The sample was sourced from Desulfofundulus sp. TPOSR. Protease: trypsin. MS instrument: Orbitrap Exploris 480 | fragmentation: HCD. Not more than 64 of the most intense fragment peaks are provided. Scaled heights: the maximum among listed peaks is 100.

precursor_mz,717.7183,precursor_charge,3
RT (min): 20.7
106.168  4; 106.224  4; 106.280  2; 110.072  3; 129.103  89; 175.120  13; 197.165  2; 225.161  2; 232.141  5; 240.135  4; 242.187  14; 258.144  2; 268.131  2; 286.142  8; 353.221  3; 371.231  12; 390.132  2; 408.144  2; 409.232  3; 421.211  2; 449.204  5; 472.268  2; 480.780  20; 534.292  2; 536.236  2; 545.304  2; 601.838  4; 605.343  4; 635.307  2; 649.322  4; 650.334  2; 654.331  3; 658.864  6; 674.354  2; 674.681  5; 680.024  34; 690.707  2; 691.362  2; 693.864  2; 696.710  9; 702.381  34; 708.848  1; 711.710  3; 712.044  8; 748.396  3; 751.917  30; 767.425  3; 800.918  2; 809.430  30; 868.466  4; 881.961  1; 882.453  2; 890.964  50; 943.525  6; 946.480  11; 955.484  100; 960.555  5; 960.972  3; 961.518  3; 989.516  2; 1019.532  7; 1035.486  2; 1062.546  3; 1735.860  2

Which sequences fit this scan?
* IKEYDVSNLEPQVARPHR (99%)

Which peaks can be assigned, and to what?
y(16)++ at 955.484, y(15)++ at 890.964, y(12)++ at 702.381, y(17)+++ at 680.024, y(14)++ at 809.430, y(13)++ at 751.917, y(8)++ at 480.780, b(2) at 242.187, y(1) at 175.120, b(3) at 371.231, y(16)-H2O++ at 946.480, precursor-NH3+++ at 712.044, y(17)++ at 1019.532, y(8)-NH3 at 943.525, y(11)++ at 658.864, y(8) at 960.555, y(10)++ at 601.838, b(5) at 649.322, KE-H2O internal at 240.135, y(3) at 409.232, precursor-H2O+++ at 711.710, imm H at 110.072, b(3)-H2O at 353.221, b(9) at 1062.546, b(6) at 748.396, y(8)-NH3++ at 472.268, y(9)++ at 545.304, y(12)-NH3++ at 693.864, y(15)-NH3++ at 882.453, b(4) at 534.292, KEY internal at 421.211, b(2)-NH3 at 225.161, EYD-H2O internal at 390.132, y(14)-NH3++ at 800.918, KEYD internal at 536.236, EYD internal at 408.144, KE internal at 258.144, y(15)-H2O++ at 881.961